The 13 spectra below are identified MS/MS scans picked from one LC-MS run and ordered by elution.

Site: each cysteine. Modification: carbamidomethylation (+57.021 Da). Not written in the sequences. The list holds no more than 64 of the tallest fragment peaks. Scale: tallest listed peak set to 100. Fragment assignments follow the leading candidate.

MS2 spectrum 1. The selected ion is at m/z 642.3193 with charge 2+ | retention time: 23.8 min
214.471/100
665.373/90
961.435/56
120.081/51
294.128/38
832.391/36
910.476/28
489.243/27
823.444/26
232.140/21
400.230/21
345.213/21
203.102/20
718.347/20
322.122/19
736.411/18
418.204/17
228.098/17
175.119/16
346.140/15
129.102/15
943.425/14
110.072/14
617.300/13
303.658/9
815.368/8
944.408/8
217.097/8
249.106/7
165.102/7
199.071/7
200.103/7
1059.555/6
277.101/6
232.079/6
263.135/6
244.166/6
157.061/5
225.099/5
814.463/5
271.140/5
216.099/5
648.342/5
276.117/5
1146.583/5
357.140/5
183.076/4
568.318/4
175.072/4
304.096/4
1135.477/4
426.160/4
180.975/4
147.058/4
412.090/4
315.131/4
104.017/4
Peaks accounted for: y1 +R (175.119), y4 +PGA (400.230), y6 +PA (568.318), y7 +P (665.373), y8 +A (736.411), y9 +S (823.444), y10 +S (910.476), b2 +SS (175.072), y7-NH3 (648.342), b2-H2O (157.061), b3-H2O (228.098), b4-NH3 (357.140)
Peptide: SSAQSSAPPAPGAR (confidence 0.99)

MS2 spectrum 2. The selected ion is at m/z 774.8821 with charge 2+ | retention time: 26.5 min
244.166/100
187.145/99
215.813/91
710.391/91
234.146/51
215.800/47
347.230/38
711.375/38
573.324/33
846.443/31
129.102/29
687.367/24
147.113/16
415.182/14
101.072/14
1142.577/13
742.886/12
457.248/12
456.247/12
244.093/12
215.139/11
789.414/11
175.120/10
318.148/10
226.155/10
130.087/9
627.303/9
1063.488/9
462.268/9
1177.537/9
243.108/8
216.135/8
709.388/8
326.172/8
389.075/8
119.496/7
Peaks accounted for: y1 +K (147.113), y2 +S (234.146), y3 +L (347.230), y5 +PE (573.324), y6 +N (687.367), b2 +TL (215.139), y1-H2O (129.102), y1-NH3 (130.087), y2-H2O (216.135), y10-CH4SO (1142.577), b3-NH3 (326.172), a2 (187.145), p-CH4SO^2 (742.886), Q immonium (101.072)
Peptide: TLQDM[+15.9949]EKNPELSK (confidence 0.99)

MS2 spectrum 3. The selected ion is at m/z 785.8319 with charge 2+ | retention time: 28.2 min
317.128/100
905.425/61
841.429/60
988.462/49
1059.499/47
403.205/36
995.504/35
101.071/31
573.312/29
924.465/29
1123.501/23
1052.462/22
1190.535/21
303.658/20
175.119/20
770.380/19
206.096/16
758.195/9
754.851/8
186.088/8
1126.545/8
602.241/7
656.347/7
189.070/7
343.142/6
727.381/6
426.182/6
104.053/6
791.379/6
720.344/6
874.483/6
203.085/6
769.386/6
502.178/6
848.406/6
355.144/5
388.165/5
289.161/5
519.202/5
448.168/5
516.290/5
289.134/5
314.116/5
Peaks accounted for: y1 +R (175.119), y2 +N (289.161), y3 +N (403.205), y4 +I (516.290), y5 +G (573.312), y6 +M[+15.9949] (720.344), y7 +A (791.379), y8 +G (848.406), y9 +G (905.425), y10 +M[+15.9949] (1052.462), y11 +A (1123.501), b2 +MG (189.070), b3 +Q (317.128), b4 +M (448.168), b5 +A (519.202), y6-CH4SO (656.347), y7-CH4SO (727.381), y9-CH4SO (841.429), y10-CH4SO (988.462), y11-CH4SO (1059.499), y12-CH4SO (1190.535), b5-NH3 (502.178), b6-CH4SO (602.241), a3 (289.134), int(GQ) (186.088), int(MA) (203.085), int(GQMA) (388.165), Q immonium (101.071), M immonium (104.053)
Peptide: MGQMAM[+15.9949]GGAM[+15.9949]GINNR (confidence 0.99)

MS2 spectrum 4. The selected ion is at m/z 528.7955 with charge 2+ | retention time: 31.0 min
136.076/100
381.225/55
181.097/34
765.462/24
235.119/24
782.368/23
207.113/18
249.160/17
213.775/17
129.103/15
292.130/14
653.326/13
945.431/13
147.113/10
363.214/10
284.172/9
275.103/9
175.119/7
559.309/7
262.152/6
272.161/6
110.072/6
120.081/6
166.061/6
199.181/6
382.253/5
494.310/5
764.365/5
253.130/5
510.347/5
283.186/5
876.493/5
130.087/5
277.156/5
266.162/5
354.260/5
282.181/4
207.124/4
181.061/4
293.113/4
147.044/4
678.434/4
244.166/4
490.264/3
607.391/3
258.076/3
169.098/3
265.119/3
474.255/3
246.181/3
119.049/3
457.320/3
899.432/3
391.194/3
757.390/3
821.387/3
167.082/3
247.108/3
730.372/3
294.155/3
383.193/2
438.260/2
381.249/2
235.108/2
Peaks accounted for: y1 +K (147.113), y2 +H (284.172), y3 +P (381.225), y4 +L (494.310), y5 +L (607.391), y6 +A (678.434), y7 +S (765.462), b2 +YQ (292.130), y1-H2O (129.103), y1-NH3 (130.087), y2-H2O (266.162), y3-H2O (363.214), y8-NH3 (876.493), y8-H2O^2 (438.260), b2-NH3 (275.103), int(PH-CO) (207.124), int(PH) (235.119), int(SAL) (272.161), H immonium (110.072), Y immonium (136.076)
Peptide: YQSALLPHK (confidence 0.99)
Further peaks fit a co-eluting peptide: IYEYVESR (2+), giving y1 (175.119), y2 (262.152), b2 (277.156), y3 (391.194), y4 (490.264), y5 (653.326), y6 (782.368), y7 (945.431)

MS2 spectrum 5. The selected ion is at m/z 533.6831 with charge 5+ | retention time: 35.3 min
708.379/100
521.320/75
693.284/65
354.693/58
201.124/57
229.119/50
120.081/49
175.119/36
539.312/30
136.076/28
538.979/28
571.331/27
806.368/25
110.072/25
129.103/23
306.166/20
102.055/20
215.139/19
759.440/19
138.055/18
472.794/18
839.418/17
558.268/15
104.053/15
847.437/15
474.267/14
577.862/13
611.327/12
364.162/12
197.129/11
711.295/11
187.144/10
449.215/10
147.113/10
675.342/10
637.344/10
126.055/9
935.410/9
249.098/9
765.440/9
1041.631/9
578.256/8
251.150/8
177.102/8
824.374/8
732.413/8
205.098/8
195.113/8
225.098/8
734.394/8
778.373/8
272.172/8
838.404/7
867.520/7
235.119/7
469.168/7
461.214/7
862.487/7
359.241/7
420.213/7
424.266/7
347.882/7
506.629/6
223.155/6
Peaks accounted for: y1 +R (175.119), y7^2 (424.266), y8^2 +P (472.794), y9 +P (1041.631), y9^2 (521.320), y9^3 (347.882), y10^2 +I (577.862), y13^2 +PEH (759.440), y13^3 (506.629), y14^3 +P (538.979), y15^3 +P (571.331), b6 (711.295), b7 +L (824.374), b4-H2O (449.215), b5-H2O (578.256), b6-H2O (693.284), b7-H2O (806.368), b8-H2O (935.410), a1 (102.055), a2 (215.139), int(PEH) (364.162), int(PPEH) (461.214), int(SHED) (469.168), int(PPPEH) (558.268), H immonium (110.072), y14^3 13C (539.312)
Peptide: ELSHEDLEPPPEHIPPPPRPPKR (confidence 0.90)

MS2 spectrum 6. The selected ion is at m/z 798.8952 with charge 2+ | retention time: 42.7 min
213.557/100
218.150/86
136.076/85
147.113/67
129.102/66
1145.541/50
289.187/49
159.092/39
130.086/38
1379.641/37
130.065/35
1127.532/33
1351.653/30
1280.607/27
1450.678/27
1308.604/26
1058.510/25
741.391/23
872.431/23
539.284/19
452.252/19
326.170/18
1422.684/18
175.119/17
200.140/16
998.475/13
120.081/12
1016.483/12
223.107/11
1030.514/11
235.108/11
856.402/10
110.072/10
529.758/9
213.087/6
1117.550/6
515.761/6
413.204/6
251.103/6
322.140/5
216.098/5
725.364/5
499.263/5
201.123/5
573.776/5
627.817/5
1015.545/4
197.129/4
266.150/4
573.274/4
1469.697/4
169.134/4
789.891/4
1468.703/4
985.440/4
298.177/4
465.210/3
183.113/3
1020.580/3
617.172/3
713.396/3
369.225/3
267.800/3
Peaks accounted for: y1 +K (147.113), y2 +A (218.150), y3 +A (289.187), y4 +Y (452.252), y5 +S (539.284), y6 +W (725.364), y7 +M (856.402), y8 +E (985.440), y10^2 +RI (627.817), b4 (499.263), b6 +IE (741.391), b7 +M (872.431), b8 +W (1058.510), b8^2 (529.758), b9 +S (1145.541), b9^2 (573.274), b10 +Y (1308.604), b11 +A (1379.641), b12 +A (1450.678), y1-H2O (129.102), y1-NH3 (130.086), y2-NH3 (201.123), y11-H2O (1351.653), b9-H2O (1127.532), a2 (200.140), a6 (713.396), a8 (1030.514), a9 (1117.550), a10 (1280.607), a12 (1422.684), p-H2O^2 (789.891), int(SY-CO) (223.107), int(YA) (235.108), int(SY) (251.103), int(SYA) (322.140), Y immonium (136.076), W immonium (159.092), b9^2 13C (573.776)
Peptide: LNDRIEMWSYAAK (confidence 0.99)

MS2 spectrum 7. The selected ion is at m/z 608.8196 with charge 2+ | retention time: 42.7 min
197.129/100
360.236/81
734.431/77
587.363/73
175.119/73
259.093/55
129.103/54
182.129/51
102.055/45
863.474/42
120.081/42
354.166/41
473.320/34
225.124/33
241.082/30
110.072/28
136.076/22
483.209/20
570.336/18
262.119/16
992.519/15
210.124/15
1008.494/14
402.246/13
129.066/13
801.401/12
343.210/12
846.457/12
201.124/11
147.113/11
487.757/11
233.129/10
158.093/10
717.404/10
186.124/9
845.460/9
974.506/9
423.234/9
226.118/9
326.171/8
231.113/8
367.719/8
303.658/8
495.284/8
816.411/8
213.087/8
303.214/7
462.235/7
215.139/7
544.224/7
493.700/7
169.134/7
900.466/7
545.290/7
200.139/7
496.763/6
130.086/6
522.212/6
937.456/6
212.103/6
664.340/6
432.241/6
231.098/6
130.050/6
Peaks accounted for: y1 +R (175.119), y2 +K (303.214), y3 +G (360.236), y4 +I (473.320), y5 +N (587.363), y6 +F (734.431), y6^2 (367.719), y7 +E (863.474), y7^2 (432.241), y8 +E (992.519), y8^2 (496.763), b2 +[-17.0265]-QI (225.124), b3 +E (354.166), b4 +E (483.209), y1-NH3 (158.093), y3-NH3 (343.210), y5-NH3 (570.336), y6-NH3 (717.404), y7-H2O (845.460), y7-H2O^2 (423.234), y8-H2O (974.506), y8-H2O^2 (487.757), a2 (197.129), a3 (326.171), int(GK) (186.124), int(EE-CO) (231.098), int(EE-H2O) (241.082), int(EE) (259.093), int(FN) (262.119), E immonium (102.055), F immonium (120.081)
Peptide: [-17.0265]-QIEEFNIGKR (confidence 0.99)

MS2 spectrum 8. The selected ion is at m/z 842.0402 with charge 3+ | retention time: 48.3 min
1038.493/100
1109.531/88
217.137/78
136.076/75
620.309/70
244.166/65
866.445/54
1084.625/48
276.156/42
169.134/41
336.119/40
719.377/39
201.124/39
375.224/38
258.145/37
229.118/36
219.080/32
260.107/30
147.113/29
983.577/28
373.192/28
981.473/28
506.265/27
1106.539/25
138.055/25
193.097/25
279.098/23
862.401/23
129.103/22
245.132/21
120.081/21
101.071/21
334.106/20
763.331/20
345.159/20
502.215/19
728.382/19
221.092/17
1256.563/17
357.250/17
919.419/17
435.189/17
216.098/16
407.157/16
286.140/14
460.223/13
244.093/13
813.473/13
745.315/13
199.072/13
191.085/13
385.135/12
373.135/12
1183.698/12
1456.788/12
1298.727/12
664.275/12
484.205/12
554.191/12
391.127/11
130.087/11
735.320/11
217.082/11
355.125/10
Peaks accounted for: y1 +K (147.113), y2 +E (276.156), y3 +V (375.224), y4 +M (506.265), y5 +N (620.309), y6 +V (719.377), y7 +F (866.445), y8 +D (981.473), y9 +G (1038.493), y10 +A (1109.531), y11 +M[+15.9949] (1256.563), b2 +IM (245.132), b3 +Q (373.192), b4 +S (460.223), b7 +SSE (763.331), b8 +V (862.401), b9 +G (919.419), y1-H2O (129.103), y1-NH3 (130.087), y2-H2O (258.145), b7-H2O (745.315), a2 (217.137), int(AM[+15.9949]-CO) (191.085), int(GY-CO) (193.097), int(SE-H2O) (199.072), int(QS) (216.098), int(SE) (217.082), int(AM[+15.9949]) (219.080), int(GY) (221.092), int(AGD) (244.093), int(MQ) (260.107), int(YD) (279.098), int(DAM[+15.9949]) (334.106), int(GYD) (336.119), int(VNM) (345.159), int(M[+15.9949]AGD) (391.127), int(GYDA) (407.157), int(VGYD) (435.189), Q immonium (101.071), F immonium (120.081), Y immonium (136.076)
Peptide: IMQSSSEVGYDAM[+15.9949]AGDFVNMVEK (confidence 0.99)
Further peaks fit a co-eluting peptide: VEGTDVTGIEEVVIPK (2+), giving b2 (229.118), y2 (244.166), b3 (286.140), y3 (357.250), b5 (502.215), y7 (813.473), y9 (983.577), y10 (1084.625), y11 (1183.698), y12 (1298.727), y14 (1456.788)

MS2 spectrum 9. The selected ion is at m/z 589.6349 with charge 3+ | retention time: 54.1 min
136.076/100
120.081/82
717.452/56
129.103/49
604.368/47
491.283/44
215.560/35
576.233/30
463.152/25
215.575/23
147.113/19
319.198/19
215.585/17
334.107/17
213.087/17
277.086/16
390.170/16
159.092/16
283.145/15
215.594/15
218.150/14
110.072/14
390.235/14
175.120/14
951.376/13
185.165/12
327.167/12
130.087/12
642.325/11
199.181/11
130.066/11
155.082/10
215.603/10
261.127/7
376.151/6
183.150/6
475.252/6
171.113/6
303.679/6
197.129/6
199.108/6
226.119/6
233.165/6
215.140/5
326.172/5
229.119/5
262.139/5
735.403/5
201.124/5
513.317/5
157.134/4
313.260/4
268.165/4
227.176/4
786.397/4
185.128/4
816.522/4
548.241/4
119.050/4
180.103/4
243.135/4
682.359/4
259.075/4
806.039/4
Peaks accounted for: y1 +K (147.113), y2 +A (218.150), y3 +T (319.198), y4 +A (390.235), y5 +T (491.283), y6 +L (604.368), y7 +L (717.452), y8 +V (816.522), b3 +DAM[+15.9949] (334.107), b4 +E (463.152), b5 +L (576.233), b8 +PDY (951.376), y1-H2O (129.103), y1-NH3 (130.087), y2-NH3 (201.124), a5 (548.241), int(LT-H2O) (197.129), int(LL-CO) (199.181), int(PD) (213.087), int(LT) (215.140), int(LL) (227.176), int(EL) (243.135), int(M[+15.9949]E-H2O) (259.075), int(M[+15.9949]E) (277.086), int(LPD) (326.172), int(PDY) (376.151), int(M[+15.9949]EL) (390.170), Y immonium (136.076)
Peptide: DAM[+15.9949]ELPDYVLLTATAK (confidence 0.99)

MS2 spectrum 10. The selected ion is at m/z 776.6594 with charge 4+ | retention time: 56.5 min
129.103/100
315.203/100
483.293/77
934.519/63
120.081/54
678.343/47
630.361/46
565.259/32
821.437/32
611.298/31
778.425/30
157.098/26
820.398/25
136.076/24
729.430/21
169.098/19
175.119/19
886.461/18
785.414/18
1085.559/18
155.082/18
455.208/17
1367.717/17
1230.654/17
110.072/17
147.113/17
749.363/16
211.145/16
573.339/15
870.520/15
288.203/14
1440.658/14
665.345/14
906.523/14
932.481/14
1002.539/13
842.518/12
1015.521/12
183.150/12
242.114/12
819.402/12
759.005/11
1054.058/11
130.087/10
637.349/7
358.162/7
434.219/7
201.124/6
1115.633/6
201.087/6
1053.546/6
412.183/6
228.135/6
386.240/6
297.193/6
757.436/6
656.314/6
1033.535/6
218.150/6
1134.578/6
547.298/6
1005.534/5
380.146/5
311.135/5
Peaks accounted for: y1 +K (147.113), y2 +A (218.150), y3 +P (315.203), y4 +A (386.240), y5 +P (483.293), y6 +F (630.361), y7 +V (729.430), y8 +L (842.518), y9 +C (1002.539), y10 +L (1115.633), y11 +D (1230.654), y12 +H (1367.717), y20^2 (1085.559), b2 +GV (157.098), b3 +A (228.135), b6 +M[+15.9949]VH (611.298), b8 +PL (821.437), b9 +L (934.519), y1-NH3 (130.087), y2-NH3 (201.124), y3-H2O (297.193), b6-CH4SO (547.298), b8-CH4SO (757.436), b9-CH4SO (870.520), a2 (129.103), a9 (906.523), int(PG) (155.082), int(PA) (169.098), int(PGS) (242.114), int(AM[+15.9949]VH) (455.208), H immonium (110.072), F immonium (120.081)
Peptide: GVAM[+15.9949]VHPLLPGSSTIM[+15.9949]IHDLCLVFPAPAK (confidence 0.99)
Further peaks fit a co-eluting peptide: IPIHNEDITYDELVLMMQR (3+), giving y1 (175.119), b2 (211.145), y3 (434.219), y4 (565.259), y5 (678.343), b7 (819.402), b8 (932.481), b9 (1033.535), b12 (1440.658)

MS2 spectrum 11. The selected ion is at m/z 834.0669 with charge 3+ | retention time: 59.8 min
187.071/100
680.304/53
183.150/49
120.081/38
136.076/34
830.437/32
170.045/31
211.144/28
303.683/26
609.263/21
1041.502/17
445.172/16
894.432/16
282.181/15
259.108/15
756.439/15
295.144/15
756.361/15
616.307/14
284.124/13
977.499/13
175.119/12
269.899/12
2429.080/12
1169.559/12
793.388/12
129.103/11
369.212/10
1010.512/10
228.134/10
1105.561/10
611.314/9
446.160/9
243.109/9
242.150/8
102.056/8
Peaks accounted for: y1 +R (175.119), y5 (609.263), y6 +A (680.304), y7 +L (793.388), y8 +T (894.432), y9 +F (1041.502), y10 +Q (1169.559), b2 +[-17.0265]-QF (259.108), b4 +GE (445.172), y6-CH4SO (616.307), y8-CH4SO (830.437), y9-CH4SO (977.499), y10-CH4SO (1105.561), int(PLA) (282.181), int(GEP) (284.124), int(PLAS) (369.212), int(PLASNQ) (611.314), E immonium (102.056), F immonium (120.081), Y immonium (136.076)
Peptide: [-17.0265]-QFGEPLASNQYLQFTLADM[+15.9949]ATR (confidence 0.90)

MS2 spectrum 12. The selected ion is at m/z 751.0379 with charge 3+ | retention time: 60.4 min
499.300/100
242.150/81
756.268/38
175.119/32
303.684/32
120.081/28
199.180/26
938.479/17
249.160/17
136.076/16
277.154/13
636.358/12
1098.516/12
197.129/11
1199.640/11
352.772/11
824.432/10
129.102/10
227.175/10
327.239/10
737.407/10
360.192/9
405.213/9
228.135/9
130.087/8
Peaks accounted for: y1 +R (175.119), y4 +PQV (499.300), y5 +H (636.358), y6 +T (737.407), y7 +S (824.432), y8 +N (938.479), y9 +C (1098.516), b3 +GAL (242.150), int(LI-CO) (199.180), int(LI) (227.175), int(QV) (228.135), int(IY-CO) (249.160), int(IY) (277.154), F immonium (120.081), Y immonium (136.076)
Peptide: GALIYLLDM[+15.9949]FCNSTHPQVR (confidence 0.90)

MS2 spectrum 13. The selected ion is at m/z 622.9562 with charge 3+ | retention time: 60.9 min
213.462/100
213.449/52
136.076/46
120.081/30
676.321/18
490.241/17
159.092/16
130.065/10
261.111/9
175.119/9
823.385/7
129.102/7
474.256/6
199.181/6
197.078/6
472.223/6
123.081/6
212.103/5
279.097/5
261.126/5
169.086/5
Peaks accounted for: y1 +R (175.119), y4 +WWE (676.321), y5 +F (823.385), b2 +M[+15.9949]L (261.126), b4 +QT (490.241), b4-H2O (472.223), int(YD) (279.097), F immonium (120.081), Y immonium (136.076), W immonium (159.092)
Peptide: M[+15.9949]LQTLYDYFWWER (confidence 0.90)

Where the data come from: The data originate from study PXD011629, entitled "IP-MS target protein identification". Monoclonal antibodies were used to immunoprecipitate their target proteins from cell culture extracts, maize or zebrafish tissue lysates. The specific bands, identified by comparison with a negative antibody control on SDS-PAGE and Western blot, were excised and analysed by LC-MS/MS to identify the antigen. The sample: material: SDS-PAGE gel band of immunoprecipitate; treatment: immunoprecipitation with monoclonal antibody; extract: antibody pull-down, in-gel digest. Protease for the digest: trypsin. Note that fragmentation was by HCD.